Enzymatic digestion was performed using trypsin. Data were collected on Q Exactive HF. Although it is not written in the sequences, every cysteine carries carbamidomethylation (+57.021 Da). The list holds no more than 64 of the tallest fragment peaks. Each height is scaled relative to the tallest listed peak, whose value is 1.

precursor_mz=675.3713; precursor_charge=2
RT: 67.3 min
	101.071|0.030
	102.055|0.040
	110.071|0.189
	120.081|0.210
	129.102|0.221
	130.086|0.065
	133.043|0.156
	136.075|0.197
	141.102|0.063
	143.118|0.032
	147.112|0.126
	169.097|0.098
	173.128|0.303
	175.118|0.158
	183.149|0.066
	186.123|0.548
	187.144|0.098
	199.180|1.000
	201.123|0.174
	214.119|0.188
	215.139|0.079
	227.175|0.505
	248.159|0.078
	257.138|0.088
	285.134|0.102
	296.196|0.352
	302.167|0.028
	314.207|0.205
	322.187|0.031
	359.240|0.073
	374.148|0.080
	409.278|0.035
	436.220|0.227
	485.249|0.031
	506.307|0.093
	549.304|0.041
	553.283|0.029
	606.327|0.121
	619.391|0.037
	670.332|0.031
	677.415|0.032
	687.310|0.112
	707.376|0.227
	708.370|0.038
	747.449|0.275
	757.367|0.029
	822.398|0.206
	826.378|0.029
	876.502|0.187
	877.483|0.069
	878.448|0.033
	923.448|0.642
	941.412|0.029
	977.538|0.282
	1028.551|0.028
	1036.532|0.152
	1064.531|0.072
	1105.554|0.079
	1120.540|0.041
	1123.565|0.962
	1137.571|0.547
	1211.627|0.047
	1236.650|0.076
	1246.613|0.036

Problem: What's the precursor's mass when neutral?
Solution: Computed: 1348.728 Da. Method: (m/z − 1.00728) × 2.

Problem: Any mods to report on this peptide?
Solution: No, none to report.

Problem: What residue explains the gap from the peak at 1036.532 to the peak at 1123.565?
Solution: gap=87.033; residue=serine (S); residue mass=87.032

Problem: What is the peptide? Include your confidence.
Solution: {"ILSITDTGIGMTK": "secure, 99%"}

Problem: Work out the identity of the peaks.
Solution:
129.102 → y1-H2O
130.086 → y1-NH3
147.112 → y1
173.128 → internal LS-CO
187.144 → internal IT-CO
199.180 → a2
201.123 → internal LS
215.139 → internal IT
227.175 → b2
248.159 → y2
296.196 → b3-H2O
314.207 → b3
409.278 → b4-H2O
436.220 → y4
549.304 → y5
553.283 → y11-H2O++
606.327 → y6
707.376 → y7
822.398 → y8
923.448 → y9
1036.532 → y10
1105.554 → y11-H2O
1123.565 → y11
1236.650 → y12
Apparently also in the isolation window: NVCTEAGLFAIR (2+), giving y1 175.118, b2 214.119, y3 359.240, b3 374.148, y4 506.307, y5 619.391, y7 747.449, y9 977.538, y10 1137.571